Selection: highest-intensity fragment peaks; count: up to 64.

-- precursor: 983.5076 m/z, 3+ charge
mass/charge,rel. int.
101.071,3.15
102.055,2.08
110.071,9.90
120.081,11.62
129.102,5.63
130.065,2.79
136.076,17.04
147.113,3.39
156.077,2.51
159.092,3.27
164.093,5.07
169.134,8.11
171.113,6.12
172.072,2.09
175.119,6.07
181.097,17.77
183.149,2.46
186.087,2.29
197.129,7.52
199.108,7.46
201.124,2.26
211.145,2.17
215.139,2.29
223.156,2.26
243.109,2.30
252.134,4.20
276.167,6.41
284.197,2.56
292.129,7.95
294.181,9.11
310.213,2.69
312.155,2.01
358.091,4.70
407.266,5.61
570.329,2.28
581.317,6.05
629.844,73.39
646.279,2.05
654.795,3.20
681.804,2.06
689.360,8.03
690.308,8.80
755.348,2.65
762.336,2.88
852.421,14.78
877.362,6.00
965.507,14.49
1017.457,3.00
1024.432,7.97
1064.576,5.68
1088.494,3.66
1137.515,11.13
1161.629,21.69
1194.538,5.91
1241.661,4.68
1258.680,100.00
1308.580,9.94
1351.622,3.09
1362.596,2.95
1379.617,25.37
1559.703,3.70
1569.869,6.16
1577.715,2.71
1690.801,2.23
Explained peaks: 175.12 y1, 276.17 y2, 689.36 y6, 852.42 y7, 965.51 y8, 1064.58 y9, 1161.63 y10, 581.32 y10^2, 1258.68 y11, 629.84 y11^2, 1569.87 y14, 292.13 b2, 762.34 b5, 877.36 b6, 1024.43 b7, 1137.52 b8, 1194.54 b9, 1308.58 b10, 654.80 b10^2, 1379.62 b11, 690.31 b11^2, 1577.72 b13, 1690.80 b14, 1241.66 y11-17, 646.28 b10-17^2, 1362.60 b11-17, 681.80 b11-17^2, 1559.70 b13-18, 1351.62 a11, 169.13 int. PV-28, 171.11 int. LG, 172.07 int. GN, 181.10 int. PT-18, 183.15 int. IP-28, 186.09 int. NA, 197.13 int. PV, 199.11 int. PT, 211.15 int. IP, 215.14 int. TI, 243.11 int. GNA, 294.18 int. PPV, 310.21 int. PVL, 407.27 int. IPPV, 570.33 int. PPVLY, 101.07 imm. Q, 102.06 imm. E, 110.07 imm. H, 120.08 imm. F, 136.08 imm. Y, 159.09 imm. W
Peptide: YQFWHDFLGNAPTIPPVLYGLNETR, 90%
Molecular formula: C140H198N34O37
Mass error: +11.9 ppm
Explained intensity: 92%
Backbone bonds with an ion: 17 of 24

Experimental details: Proteins were proteolysed with trypsin. Fragmentation = HCD.